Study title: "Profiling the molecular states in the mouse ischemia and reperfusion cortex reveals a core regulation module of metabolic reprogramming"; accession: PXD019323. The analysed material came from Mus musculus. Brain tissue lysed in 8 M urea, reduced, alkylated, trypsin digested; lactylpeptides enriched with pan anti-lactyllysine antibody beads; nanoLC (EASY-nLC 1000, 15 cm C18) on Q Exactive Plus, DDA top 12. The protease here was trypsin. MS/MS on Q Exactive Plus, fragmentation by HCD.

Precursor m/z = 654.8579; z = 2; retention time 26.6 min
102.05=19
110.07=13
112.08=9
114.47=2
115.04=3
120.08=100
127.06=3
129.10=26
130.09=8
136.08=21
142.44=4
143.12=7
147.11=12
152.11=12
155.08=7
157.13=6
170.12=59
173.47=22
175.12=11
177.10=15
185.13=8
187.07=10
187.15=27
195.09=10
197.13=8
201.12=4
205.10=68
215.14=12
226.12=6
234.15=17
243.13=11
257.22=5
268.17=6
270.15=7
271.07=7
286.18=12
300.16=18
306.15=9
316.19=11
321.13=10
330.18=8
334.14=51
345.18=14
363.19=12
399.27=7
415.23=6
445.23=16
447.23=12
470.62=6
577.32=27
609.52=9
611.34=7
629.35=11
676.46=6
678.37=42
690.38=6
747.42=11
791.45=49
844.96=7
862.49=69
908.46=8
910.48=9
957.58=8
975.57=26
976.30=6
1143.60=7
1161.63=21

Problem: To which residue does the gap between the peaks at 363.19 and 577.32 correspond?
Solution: For a gap of 214.13, the match is lysine (K) with hydroxyisobutyrylation, with residue mass 214.13.

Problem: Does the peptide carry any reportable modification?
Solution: Yes. Reportable: hydroxyisobutyrylation on K8.

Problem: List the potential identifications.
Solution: FGELALTK[hydroxyisobutyryl]ESK, highly likely

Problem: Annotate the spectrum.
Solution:
ion	m/z
y1 +K	147.11
y2 +S	234.15
y3 +E	363.19
y4 +K[hydroxyisobutyryl]	577.32
y5 +T	678.37
y6 +L	791.45
y7 +A	862.49
y8 +L	975.57
y10 +GE	1161.63
b2 +FG	205.10
b3 +E	334.14
b4 +L	447.23
y1-H2O	129.10
y1-NH3	130.09
y3-H2O	345.18
a2	177.10
a3	306.15
internal LA-CO	157.13
internal LA	185.13
internal GE	187.07
internal LT-CO	187.15
internal LT-H2O	197.13
internal LT	215.14
internal EL	243.13
internal ALT-H2O	268.17
internal ALT	286.18
internal GEL	300.16
internal TK[hydroxyisobutyryl]	316.19
internal TK[hydroxyisobutyryl]E	445.23
immonium E	102.05
immonium F	120.08

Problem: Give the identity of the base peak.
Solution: The ion immonium F gives the peak at m/z 120.08; it corresponds to the immonium ion of phenylalanine.

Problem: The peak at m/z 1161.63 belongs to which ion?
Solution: The ion y10 gives the peak at m/z 1161.63; it corresponds to the last 10 residues (GELALTKESK), charge 1+.